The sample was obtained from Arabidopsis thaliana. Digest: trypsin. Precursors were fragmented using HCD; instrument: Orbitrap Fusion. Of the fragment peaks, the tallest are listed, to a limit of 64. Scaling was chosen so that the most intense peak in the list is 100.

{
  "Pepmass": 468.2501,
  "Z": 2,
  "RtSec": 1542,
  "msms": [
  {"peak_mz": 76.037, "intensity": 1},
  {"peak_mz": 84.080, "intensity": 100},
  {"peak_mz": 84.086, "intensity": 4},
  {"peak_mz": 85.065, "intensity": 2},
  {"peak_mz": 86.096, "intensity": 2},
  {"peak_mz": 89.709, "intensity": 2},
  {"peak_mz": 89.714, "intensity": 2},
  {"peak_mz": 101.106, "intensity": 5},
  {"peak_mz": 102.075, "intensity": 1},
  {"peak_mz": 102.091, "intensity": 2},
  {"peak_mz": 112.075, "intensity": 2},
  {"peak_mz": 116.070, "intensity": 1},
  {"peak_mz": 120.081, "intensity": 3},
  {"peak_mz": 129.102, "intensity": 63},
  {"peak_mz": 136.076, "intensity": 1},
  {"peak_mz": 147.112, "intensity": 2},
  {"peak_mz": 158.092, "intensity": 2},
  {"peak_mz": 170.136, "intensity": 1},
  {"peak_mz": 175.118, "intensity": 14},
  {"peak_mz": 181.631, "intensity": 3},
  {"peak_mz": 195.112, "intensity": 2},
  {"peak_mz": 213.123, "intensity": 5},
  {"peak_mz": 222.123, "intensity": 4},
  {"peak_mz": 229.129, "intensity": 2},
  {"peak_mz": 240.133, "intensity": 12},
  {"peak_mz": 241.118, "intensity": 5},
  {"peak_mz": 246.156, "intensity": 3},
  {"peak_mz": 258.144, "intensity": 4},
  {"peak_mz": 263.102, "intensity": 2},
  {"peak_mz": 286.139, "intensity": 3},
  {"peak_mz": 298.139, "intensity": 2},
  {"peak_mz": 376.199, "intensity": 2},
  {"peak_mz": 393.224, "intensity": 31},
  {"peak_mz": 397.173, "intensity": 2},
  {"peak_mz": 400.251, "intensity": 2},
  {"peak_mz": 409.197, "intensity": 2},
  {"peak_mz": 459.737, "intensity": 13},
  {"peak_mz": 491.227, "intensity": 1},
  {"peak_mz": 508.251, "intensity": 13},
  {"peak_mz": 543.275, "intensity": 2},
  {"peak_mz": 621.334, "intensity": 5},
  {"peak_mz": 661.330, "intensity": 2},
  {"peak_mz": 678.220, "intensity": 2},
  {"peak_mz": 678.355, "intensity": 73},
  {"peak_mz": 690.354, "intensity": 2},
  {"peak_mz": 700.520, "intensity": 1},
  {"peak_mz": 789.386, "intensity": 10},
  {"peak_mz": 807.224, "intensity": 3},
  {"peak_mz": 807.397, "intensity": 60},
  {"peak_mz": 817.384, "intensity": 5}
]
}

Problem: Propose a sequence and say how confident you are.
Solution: KEGIDFAR 99%

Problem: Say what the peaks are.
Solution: K-NH3 immonium (84.080), L/I immonium (86.096), a1+ (101.106), F immonium (120.081), y1-NH3+ (158.092), y1+ (175.118), y2-NH3+ (229.129), b2-H2O+ (240.133), b2-NH3+ (241.118), y2+ (246.156), b2+ (258.144), internal-DF (263.102), internal-GID (286.139), b3-NH3+ (298.139), y3-NH3+ (376.199), y3+ (393.224), precursor-NH3++ (459.737), y4-NH3+ (491.227), y4+ (508.251), b5+ (543.275), y5+ (621.334), y6-NH3+ (661.330), y6+ (678.355), y7-H2O+ (789.386), y7+ (807.397)